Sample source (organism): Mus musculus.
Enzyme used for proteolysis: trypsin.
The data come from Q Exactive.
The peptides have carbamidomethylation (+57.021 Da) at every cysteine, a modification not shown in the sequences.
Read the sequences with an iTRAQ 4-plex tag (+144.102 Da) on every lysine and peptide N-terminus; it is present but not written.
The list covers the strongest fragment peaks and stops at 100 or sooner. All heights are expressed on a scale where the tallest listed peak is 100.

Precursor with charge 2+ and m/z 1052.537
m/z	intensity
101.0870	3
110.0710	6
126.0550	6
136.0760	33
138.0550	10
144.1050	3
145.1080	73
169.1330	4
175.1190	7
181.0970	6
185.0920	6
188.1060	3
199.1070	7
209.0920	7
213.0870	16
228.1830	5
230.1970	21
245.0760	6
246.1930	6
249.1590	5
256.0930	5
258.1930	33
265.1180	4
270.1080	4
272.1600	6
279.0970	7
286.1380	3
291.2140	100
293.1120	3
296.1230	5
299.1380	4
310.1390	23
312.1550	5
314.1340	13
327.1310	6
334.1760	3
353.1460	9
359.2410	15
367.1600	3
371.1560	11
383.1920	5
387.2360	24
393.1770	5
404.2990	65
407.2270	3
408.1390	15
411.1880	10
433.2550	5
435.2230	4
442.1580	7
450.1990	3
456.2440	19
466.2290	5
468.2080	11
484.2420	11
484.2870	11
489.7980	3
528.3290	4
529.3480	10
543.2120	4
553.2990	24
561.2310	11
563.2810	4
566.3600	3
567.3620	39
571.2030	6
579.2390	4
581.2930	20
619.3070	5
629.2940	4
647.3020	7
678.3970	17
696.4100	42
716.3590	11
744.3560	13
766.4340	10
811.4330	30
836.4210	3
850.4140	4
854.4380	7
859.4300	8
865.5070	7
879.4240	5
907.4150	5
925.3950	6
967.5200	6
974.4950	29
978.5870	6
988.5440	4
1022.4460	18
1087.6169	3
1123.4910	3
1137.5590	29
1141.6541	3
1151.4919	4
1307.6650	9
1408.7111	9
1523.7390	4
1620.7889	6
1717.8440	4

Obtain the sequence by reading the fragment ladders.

From precursor m/z 1052.537 and charge 2+, the neutral mass comes to 2103.059 Da.

y series, reading in from the C-terminus, initial value water plus a proton (19.018):
y1 291.2140: +272.1962 = K(+144.10)
y2 404.2990: +113.0850 = L/I
y3 567.3620: +163.0630 = Y
y4 696.4100: +129.0480 = E
y5 811.4330: +115.0230 = D
y6 974.4950: +163.0620 = Y
y7 1137.5590: +163.0640 = Y
y9 1307.6650: +170.1060 = possibly A + V, or G + L/I (order not shown)
y10 1408.7111: +101.0461 = T
y11 1523.7390: +115.0279 = D
y12 1620.7889: +97.0499 = P
y13 1717.8440: +97.0551 = P
From the final y ion to the full peptide (MH+): 386.22 = possibly E + L/I, or N + Q, after taking off the terminal +144.10 (order not shown)

Starting from a proton (1.007), the b series reads from the N-terminus:
b1 258.1930: +257.1857 = L/I with the terminal +144.10
b2 387.2360: +129.0430 = E
b3 484.2870: +97.0510 = P
b? 854.4380: +370.1510 = a stretch that the mass alone does not identify
b? 967.5200: +113.0820 = L/I

Between the cleavages of b 854.4380 and y 1307.6650, by the precursor mass: 57.03 = G

Peptide: IEPPDTGLYYDEYLK | calculated mass: 2103.066 Da. Note that the steps do not separate L from I.

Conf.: 99%
Fragment ions:
y1: 291.2140
intact tag: 145.1080
y2: 404.2990
y4: 696.4100
y3: 567.3620
b1: 258.1930
immonium Y: 136.0760
y5: 811.4330
y6: 974.4950
y7: 1137.5590
b2: 387.2360
int PPD: 310.1390
a1: 230.1970
int PPDTGL: 581.2930
y4-H2O: 678.3970
int PD: 213.0870
int YDE: 408.1390
a2: 359.2410
int PDT: 314.1340
int PPDTG: 468.2080
int PDTG: 371.1560
int PDTGL: 484.2420
b3: 484.2870
int PPDT: 411.1880
y9: 1307.6650
y10: 1408.7111
y13(2+): 859.4300
int YD: 279.0970
int YYD: 442.1580
int PDTGLY: 647.3020
b7: 854.4380
int YY: 327.1310
int YYDE: 571.2030
b8: 967.5200
y12: 1620.7889
int TGL: 272.1600
int PD-CO: 185.0920
int DE: 245.0760
int PDT-H2O: 296.1230
int YY-CO: 299.1380
y11: 1523.7390
y13-H2O(2+): 850.4140
int EY-CO: 265.1180
int TGLY: 435.2230
y13: 1717.8440
int GLY: 334.1760
b7-H2O: 836.4210
int EY: 293.1120